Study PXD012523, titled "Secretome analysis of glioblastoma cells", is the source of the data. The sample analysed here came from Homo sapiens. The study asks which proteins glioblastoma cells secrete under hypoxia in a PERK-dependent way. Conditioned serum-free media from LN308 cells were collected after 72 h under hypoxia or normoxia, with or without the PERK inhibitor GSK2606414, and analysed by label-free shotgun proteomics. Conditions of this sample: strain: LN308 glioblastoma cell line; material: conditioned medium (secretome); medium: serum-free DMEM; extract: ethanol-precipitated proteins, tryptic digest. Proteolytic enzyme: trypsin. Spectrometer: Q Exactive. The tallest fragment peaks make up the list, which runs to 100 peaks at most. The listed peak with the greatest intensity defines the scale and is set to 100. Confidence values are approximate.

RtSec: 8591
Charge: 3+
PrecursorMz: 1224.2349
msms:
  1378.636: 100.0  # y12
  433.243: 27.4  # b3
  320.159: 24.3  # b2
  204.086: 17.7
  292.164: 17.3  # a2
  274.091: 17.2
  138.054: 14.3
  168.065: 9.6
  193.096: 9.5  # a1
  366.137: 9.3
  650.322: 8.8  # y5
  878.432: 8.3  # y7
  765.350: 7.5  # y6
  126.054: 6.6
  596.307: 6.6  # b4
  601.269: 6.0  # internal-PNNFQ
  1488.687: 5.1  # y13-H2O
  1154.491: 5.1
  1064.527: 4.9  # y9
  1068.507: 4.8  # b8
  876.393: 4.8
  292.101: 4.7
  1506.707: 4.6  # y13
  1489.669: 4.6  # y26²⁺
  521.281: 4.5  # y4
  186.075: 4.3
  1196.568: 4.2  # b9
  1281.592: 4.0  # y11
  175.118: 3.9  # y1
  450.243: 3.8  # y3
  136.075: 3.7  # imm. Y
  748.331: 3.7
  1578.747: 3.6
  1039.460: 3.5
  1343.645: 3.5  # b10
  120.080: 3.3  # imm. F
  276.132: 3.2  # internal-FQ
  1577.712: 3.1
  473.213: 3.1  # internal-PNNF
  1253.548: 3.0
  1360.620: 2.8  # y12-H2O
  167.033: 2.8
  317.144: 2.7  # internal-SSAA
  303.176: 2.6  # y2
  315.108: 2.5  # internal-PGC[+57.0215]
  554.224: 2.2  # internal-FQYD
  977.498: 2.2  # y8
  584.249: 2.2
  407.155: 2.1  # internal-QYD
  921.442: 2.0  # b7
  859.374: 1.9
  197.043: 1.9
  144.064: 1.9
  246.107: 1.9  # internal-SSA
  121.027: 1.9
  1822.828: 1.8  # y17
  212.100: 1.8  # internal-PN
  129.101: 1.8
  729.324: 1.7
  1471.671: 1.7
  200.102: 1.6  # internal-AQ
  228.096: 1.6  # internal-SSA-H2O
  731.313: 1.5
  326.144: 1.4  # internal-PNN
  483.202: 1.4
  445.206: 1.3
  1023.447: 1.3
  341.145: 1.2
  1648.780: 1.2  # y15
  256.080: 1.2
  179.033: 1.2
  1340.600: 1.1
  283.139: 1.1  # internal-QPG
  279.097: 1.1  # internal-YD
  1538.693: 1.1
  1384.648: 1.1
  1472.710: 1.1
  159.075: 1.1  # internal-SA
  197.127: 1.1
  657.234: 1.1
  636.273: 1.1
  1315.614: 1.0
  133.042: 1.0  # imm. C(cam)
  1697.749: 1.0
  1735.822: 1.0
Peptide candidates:
* [+57.0215]-YVLYPNNFQFQYDVSSAAQPGC[+57.0215]SVLDEAFQR (confidence 0.75)
Precursor neutral mass: 3669.683 Da